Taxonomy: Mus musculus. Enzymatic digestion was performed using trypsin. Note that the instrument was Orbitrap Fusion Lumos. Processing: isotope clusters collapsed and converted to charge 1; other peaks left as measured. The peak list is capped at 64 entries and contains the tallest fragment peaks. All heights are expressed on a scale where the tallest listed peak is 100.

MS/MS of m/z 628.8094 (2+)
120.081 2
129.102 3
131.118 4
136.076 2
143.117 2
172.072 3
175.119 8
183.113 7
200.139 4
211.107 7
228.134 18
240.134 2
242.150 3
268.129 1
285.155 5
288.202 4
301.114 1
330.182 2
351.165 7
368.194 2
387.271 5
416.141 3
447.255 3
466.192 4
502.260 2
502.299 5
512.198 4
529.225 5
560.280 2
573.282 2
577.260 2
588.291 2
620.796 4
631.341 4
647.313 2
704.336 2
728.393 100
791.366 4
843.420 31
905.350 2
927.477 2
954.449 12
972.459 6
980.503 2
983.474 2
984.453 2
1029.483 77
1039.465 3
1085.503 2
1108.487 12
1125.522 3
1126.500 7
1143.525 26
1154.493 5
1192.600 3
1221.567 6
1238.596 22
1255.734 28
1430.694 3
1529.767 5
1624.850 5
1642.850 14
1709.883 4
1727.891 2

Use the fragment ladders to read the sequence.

The neutral mass calculated from the precursor m/z 628.8094 and charge 2+ is 1255.604 Da.

y fragments, read from the C-terminus, starting with one water and one proton (19.018):
y1 175.119: +156.101 = R
y2 288.202: +113.083 = L/I
y3 387.271: +99.069 = V
y4 502.299: +115.028 = D
y5 631.341: +129.042 = E
y6 728.393: +97.052 = P
y7 843.420: +115.027 = D
y8 972.459: +129.039 = a gap consistent with E
y9 1029.483: +57.024 = G
y10 1143.525: +114.042 = N
Beyond the last y ion, up to the whole peptide (MH+): 113.09 = L/I

b ions: N-terminus first, starting mass one proton (1.007):
b2 228.134: +227.127 = a gap, perhaps A + R, or L/I + N, or Q + V
b3 285.155: +57.021 = G
b5 529.225: +244.070 = a gap, perhaps D + E, or M(+15.99) + P

Putting the steps together: LNG[gap 129.039]DPEDVLR. This is not a full sequence. L is written for L/I.

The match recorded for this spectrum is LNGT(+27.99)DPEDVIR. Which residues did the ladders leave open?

T(+27.99) weighs 129.043, for the gap of 129.039.
Calculated mass 1255.604 Da; observed 1255.604 Da.

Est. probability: 90%
What each peak is: [(175.119, "y1"), (288.202, "y2"), (387.271, "y3"), (502.299, "y4"), (631.341, "y5"), (728.393, "y6"), (843.420, "y7"), (972.459, "y8"), (1029.483, "y9"), (1143.525, "y10"), (228.134, "b2"), (285.155, "b3"), (529.225, "b5"), (954.449, "y8-H2O"), (1125.522, "y10-H2O"), (1126.500, "y10-NH3"), (211.107, "b2-NH3"), (268.129, "b3-NH3"), (512.198, "b5-NH3"), (200.139, "a2"), (172.072, "internal-NG"), (301.114, "internal-NGT(+27.99)"), (416.141, "internal-NGT(+27.99)D")]